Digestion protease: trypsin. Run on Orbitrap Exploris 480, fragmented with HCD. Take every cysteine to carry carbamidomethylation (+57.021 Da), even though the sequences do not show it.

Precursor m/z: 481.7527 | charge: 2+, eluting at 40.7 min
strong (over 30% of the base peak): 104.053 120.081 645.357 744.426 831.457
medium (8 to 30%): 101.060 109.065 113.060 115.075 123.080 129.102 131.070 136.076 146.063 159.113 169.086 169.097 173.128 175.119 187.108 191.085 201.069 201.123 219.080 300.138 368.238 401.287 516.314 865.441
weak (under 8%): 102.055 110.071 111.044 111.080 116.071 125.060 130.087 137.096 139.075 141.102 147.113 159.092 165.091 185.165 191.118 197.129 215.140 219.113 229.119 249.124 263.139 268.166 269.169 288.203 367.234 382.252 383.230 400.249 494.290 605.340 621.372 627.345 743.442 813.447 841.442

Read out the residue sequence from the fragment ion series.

The precursor appears at m/z 481.7527 with charge 2+; its neutral mass is 961.491 Da.

y ions read from the C-terminal end; the starting point is water plus a proton (19.018):
y1 175.119: +156.101 = R
y2 288.203: +113.084 = L/I
y3 401.287: +113.084 = L/I
y4 516.314: +115.027 = D
y5 645.357: +129.043 = E
y6 744.426: +99.069 = V
y7 831.457: +87.031 = S
From the last y ion to the intact peptide (MH+): 131.04 = M

Spectrum assigned to MSVEDIIR (calc. 961.490 Da). The mass differences alone cannot distinguish L from I.

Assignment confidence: secure
Assigned peaks: 175.119 y1; 288.203 y2; 401.287 y3; 516.314 y4; 645.357 y5; 744.426 y6; 831.457 y7; 219.080 b2; 627.345 y5-H2O; 813.447 y7-H2O; 201.069 b2-H2O; 300.138 b3-H2O; 191.085 a2; 159.113 int(SV-CO); 169.097 int(SV-H2O); 187.108 int(SV); 201.123 int(VE-CO); 229.119 int(VE); 102.055 imm E; 104.053 imm M